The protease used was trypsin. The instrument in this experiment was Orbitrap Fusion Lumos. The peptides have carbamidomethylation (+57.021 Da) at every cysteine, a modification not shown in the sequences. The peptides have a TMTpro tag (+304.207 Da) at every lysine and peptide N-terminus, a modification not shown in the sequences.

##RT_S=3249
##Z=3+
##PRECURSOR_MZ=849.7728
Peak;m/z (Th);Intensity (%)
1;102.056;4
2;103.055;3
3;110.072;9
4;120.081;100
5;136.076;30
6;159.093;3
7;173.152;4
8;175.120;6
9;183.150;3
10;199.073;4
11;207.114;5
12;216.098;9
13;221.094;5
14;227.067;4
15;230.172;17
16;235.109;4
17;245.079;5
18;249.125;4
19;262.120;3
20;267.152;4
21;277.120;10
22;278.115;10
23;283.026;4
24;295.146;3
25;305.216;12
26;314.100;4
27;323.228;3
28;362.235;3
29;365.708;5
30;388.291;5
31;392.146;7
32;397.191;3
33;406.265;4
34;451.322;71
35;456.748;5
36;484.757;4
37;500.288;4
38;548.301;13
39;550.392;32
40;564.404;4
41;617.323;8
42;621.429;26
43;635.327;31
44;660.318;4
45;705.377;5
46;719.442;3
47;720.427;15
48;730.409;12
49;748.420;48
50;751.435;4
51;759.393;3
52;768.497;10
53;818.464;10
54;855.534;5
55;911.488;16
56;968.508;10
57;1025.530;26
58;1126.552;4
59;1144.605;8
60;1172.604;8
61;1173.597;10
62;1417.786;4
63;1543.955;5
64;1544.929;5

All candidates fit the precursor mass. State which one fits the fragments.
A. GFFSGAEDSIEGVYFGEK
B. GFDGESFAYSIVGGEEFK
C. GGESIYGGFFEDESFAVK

Candidate C: GGESIYGGFFEDESFAVK. Matched fragment ions of the b and y series: 2 for A, 2 for B and 13 for C.

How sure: high, 99%
Matched peaks: imm. E = 102.056, imm. F = 120.081, imm. Y = 136.076, int. SF-CO = 207.114, int. YG = 221.094, int. ED-H2O = 227.067, int. SF = 235.109, int. ED = 245.079, int. FE-CO = 249.125, int. GGF = 262.120, int. FF-CO = 267.152, int. FE = 277.120, int. YGG = 278.115, int. FF = 295.146, whole tag = 305.216, b1 = 362.235, int. FED = 392.146, y1 = 451.322, b3 = 548.301, y2 = 550.392, b4-H2O = 617.323, y3 = 621.429, b4 = 635.327, a5 = 720.427, b5-H2O = 730.409, b5 = 748.420, y4 = 768.497, y5 = 855.534, b6 = 911.488, b7 = 968.508, b8 = 1025.530, a9 = 1144.605, b9 = 1172.604, b9 isotope = 1173.597